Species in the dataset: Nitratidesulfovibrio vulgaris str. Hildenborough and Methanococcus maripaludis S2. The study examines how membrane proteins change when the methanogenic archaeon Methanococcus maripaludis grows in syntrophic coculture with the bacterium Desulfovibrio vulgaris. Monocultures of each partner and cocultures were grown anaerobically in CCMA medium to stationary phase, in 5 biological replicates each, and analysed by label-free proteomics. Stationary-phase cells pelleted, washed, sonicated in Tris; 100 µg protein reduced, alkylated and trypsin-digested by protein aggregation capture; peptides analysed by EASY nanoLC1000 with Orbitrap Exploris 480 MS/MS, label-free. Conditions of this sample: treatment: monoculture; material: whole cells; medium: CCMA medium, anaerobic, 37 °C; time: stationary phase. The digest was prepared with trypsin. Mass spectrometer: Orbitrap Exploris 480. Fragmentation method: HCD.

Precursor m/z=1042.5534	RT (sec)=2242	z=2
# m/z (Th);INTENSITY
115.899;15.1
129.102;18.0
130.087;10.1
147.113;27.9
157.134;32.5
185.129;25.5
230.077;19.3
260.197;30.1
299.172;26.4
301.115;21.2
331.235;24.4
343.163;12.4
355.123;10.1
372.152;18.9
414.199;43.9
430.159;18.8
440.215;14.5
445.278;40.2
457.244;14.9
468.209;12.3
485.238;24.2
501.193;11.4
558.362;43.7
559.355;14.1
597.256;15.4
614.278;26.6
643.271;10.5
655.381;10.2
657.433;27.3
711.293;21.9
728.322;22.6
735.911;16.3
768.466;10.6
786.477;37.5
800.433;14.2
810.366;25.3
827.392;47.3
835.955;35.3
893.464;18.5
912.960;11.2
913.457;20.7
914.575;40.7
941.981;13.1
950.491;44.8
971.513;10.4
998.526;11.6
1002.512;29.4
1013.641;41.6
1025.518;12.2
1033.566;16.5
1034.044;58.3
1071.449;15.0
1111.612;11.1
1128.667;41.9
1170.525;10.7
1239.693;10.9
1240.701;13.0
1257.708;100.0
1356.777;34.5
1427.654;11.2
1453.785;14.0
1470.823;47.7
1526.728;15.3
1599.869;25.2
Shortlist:
1. ALNDAENVEDVKEVLNAIK - confident, 99%
Mods: none
Molecular formula: C89H150N24O33
Intensity explained: 88%
Protein match: Conserved hypothetical archaeal protein (MMP1586, Q6LWW8)
Residues: 48-66
Organism: Methanococcus maripaludis
Precursor neutral mass: 2083.092 Da
Assigned peaks:
mz,ion
129.10,y1-H2O
130.09,y1-NH3
147.11,y1
157.13,a2
185.13,b2
230.08,internal-ND
260.20,y2
299.17,b3
301.12,internal-NDA
331.24,y3
343.16,internal-LND
414.20,b4
430.16,internal-NDAE
445.28,y4
457.24,a5
468.21,b5-NH3
485.24,b5
558.36,y5
597.26,b6-NH3
614.28,b6
657.43,y6
711.29,b7-NH3
728.32,b7
735.91,y13++
768.47,y7-H2O
786.48,y7
800.43,y14++
810.37,b8-NH3
827.39,b8
835.96,y15++
893.46,y16++
912.96,b17++
913.46,b17++ isotope
914.58,y8
941.98,y17-NH3++
950.49,y17++
998.53,y18-NH3++
1013.64,y9
1034.04,parent-NH3++
1071.45,b10
1128.67,y10
1170.53,b11
1239.69,y11-H2O
1240.70,y11-H2O isotope
1257.71,y11
1356.78,y12
1427.65,b13
1453.79,y13-NH3
1470.82,y13
1526.73,b14
1599.87,y14